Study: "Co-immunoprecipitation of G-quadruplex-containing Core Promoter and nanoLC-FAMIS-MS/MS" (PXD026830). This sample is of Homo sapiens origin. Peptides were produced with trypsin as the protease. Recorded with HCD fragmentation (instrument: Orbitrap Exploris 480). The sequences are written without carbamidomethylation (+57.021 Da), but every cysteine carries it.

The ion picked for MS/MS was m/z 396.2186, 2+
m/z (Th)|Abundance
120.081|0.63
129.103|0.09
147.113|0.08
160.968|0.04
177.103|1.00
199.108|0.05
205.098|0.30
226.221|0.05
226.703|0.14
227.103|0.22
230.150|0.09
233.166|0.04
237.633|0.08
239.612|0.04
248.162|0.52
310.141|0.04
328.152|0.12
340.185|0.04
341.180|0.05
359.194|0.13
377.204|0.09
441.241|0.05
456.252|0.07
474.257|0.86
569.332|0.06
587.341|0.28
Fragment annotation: 120.081 Imm-F; 129.103 y1-18; 147.113 y1; 177.103 a2; 199.108 internal-PE-28; 205.098 b2; 227.103 internal-PE; 230.150 y2-18; 237.633 y4^2+; 248.162 y2; 310.141 internal-PET-18; 328.152 internal-PET; 340.185 internal-LPE; 359.194 y3-18; 377.204 y3; 456.252 y4-18; 474.257 y4; 569.332 y5-18; 587.341 y5
Interpretation: GFLPETK
Confidence in the match: near certain
Also possible: none close
Modifications: none | Error: +0.2 ppm | Share of listed intensity explained: 92% | Backbone bonds with an ion: 5 of 6 | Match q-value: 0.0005 | Protein: Myb-binding protein 1A (MYBBP1A, Q9BQG0) | Observed mass: 790.423 Da | Order not shown by the fragments: G1-F2